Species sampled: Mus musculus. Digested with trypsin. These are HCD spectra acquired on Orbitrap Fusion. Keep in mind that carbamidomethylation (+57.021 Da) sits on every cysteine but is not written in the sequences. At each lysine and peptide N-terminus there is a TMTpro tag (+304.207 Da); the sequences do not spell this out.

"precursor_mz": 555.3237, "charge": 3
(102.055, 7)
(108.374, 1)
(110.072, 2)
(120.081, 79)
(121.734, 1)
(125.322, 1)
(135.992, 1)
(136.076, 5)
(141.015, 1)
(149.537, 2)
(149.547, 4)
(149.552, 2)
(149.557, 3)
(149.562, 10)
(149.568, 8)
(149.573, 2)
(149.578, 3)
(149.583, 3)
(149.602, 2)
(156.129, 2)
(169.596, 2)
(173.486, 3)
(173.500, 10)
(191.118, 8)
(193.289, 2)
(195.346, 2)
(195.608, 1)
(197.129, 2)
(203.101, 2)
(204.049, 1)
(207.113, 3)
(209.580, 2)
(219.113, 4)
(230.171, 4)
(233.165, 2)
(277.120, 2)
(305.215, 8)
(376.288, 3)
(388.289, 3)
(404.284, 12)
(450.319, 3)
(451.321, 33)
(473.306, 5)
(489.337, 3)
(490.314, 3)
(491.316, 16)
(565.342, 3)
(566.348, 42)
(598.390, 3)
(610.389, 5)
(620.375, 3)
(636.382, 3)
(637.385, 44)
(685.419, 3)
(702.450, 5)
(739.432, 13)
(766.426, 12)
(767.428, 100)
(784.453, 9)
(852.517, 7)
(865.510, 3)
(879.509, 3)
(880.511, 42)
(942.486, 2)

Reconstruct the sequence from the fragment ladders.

The precursor appears at m/z 555.3237 with charge 3+; its neutral mass is 1662.949 Da.

In the y series, reading runs from the C-terminus and begins at water plus a proton (19.018):
y1 451.321: +432.303 = K(+304.21)
y2 566.348: +115.027 = D
y3 637.385: +71.037 = A
y4 784.453: +147.068 = F
Gap from the last y ion to MH+: 879.50 = an unassigned stretch

In the b series, reading runs from the N-terminus and begins at a proton (1.007):
b1 404.284: +403.277 = V with the terminal +304.21
b2 491.316: +87.032 = S
b4 767.428: +276.112 = perhaps E + F (order unknown)
b5 880.511: +113.083 = L/I

What the steps support is VS<gap 276.112>LFADK; they leave the rest open. Any L could be I.

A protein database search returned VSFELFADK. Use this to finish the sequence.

The gap of 276.112 is FE, calculated 276.111.
Peptide mass: 1662.948 Da (calculated).

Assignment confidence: almost certain
Peaks accounted for: y1 451.321, y2 566.348, y3 637.385, y4 784.453, b1 404.284, b2 491.316, b4 767.428, b5 880.511, b2-18 473.306, b3-18 620.375, a1 376.288, a3 610.389, a4 739.432, a5 852.517, int FA-28 191.118, int FA 219.113, int FE 277.120, Imm-E 102.055, Imm-F 120.081, tag ion 305.215